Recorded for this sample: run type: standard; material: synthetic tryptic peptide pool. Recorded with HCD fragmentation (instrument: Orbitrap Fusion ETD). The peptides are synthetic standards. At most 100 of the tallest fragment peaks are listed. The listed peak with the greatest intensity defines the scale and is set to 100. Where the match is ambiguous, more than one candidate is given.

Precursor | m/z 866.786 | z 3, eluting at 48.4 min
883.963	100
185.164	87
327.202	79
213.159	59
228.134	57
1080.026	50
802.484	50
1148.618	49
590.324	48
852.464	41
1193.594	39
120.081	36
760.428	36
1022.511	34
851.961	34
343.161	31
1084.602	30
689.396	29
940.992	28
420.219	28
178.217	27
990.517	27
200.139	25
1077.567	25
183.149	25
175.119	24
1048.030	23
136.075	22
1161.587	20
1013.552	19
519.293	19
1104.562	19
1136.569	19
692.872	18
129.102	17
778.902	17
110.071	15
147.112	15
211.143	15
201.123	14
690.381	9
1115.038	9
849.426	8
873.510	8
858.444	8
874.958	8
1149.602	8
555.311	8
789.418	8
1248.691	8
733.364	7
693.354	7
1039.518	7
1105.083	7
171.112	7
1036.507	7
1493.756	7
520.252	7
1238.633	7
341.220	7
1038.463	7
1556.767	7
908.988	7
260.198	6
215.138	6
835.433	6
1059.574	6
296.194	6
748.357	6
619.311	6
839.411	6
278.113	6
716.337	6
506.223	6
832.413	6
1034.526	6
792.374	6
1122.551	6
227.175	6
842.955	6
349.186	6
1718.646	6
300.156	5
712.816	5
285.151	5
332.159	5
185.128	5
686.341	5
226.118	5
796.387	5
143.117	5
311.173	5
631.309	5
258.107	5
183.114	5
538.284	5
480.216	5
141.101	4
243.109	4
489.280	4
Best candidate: VLNLDYNPLGDHVAGM[+15.9949]LAVAVASSR - 0.99
Mods: oxidation on M16
Share of listed intensity explained: 75%
Bond coverage: 19 of 24
Peak annotations: 110.071 = Imm-H, 136.075 = Imm-Y, 143.117 = internal LG-CO, 171.112 = internal LG, 175.119 = y(1), 183.149 = internal PL-CO, 185.128 = internal LA, 185.164 = a(2), 200.139 = internal LN-CO, 211.143 = internal PL, 213.159 = b(2), 228.134 = internal LN, 278.113 = internal YN, 327.202 = b(3), 332.159 = y(3)-NH3, 341.220 = internal LNL, 343.161 = internal NLD, 349.186 = y(3), 420.219 = y(4), 506.223 = internal NLDY, 519.293 = y(5), 520.252 = internal PLGDH, 538.284 = b(5)-NH3, 555.311 = b(5), 590.324 = y(6), 619.311 = internal PLGDHV, 689.396 = y(7), 692.872 = y(14)++, 760.428 = y(8), 778.902 = y(16)++, 832.413 = b(7), 835.433 = y(17)++, 851.961 = y(18)-CH4SO++, 852.464 = y(18)-CH4SO++ M+1, 873.510 = y(9), 874.958 = y(18)-H2O++, 883.963 = y(18)++, 908.988 = y(19)-CH4SO++, 940.992 = y(19)++, 990.517 = y(20)-CH4SO++, 1022.511 = y(20)++, 1048.030 = y(21)-CH4SO++, 1059.574 = y(11)-H2O, 1077.567 = y(11), 1080.026 = y(21)++, 1084.602 = y(12)-CH4SO, 1104.562 = y(22)-CH4SO++, 1136.569 = y(22)++, 1148.618 = y(12), 1161.587 = y(23)-CH4SO++, 1193.594 = y(23)++, 1556.767 = y(16)